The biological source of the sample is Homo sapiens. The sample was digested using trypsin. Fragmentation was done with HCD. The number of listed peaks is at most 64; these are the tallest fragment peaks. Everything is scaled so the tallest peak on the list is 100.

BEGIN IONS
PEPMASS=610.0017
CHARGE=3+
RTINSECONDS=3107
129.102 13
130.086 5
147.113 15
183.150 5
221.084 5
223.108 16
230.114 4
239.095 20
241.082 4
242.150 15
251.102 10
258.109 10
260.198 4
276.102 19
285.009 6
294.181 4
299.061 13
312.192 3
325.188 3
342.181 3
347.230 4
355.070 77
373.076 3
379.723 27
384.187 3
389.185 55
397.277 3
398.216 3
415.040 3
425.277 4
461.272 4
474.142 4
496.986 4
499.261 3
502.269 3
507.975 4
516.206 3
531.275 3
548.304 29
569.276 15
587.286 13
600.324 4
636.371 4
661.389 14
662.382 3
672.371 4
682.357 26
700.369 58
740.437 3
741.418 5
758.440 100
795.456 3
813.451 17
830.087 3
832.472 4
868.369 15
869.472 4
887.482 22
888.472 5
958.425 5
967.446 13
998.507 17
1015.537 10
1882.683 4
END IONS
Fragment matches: 147.113 = y1 +K | 260.198 = y2 +L | 347.230 = y3 +S | 461.272 = y4 +N | 548.304 = y5 +S | 661.389 = y6 +L | 758.440 = y7 +P | 379.723 = y7 2+ | 887.482 = y8 +E | 1015.537 = y9 +Q | 276.102 = b2 +M[Oxidation]Q | 389.185 = b3 +I | 587.286 = b5 +PT | 700.369 = b6 +L | 813.451 = b7 +L | 129.102 = y1-H2O | 130.086 = y1-NH3 | 531.275 = y5-NH3 | 740.437 = y7-H2O | 741.418 = y7-NH3 | 869.472 = y8-H2O | 998.507 = y9-NH3 | 832.472 = y15-NH3 2+ | 325.188 = b3-CH4SO | 569.276 = b5-H2O | 636.371 = b6-CH4SO | 682.357 = b6-H2O | 672.371 = a6 | 230.114 = internal QE-CO | 242.150 = internal QI | 258.109 = internal QE | 294.181 = internal IPT-H2O | 312.192 = internal IPT | 425.277 = internal IPTL
Peptide candidates: {"M[Oxidation]QIPTLLQEPLSNSLK": "99%"}
Mods: oxidation on M1
Chemical formula: C80H138N20O26S
Theoretical neutral mass: 1826.9812 Da
Intensity explained: 68%
Protein: Transcriptional regulator Kaiso (ZBTB33, Q86T24)
Residues whose order the peaks leave open: M1-Q2, P4-T5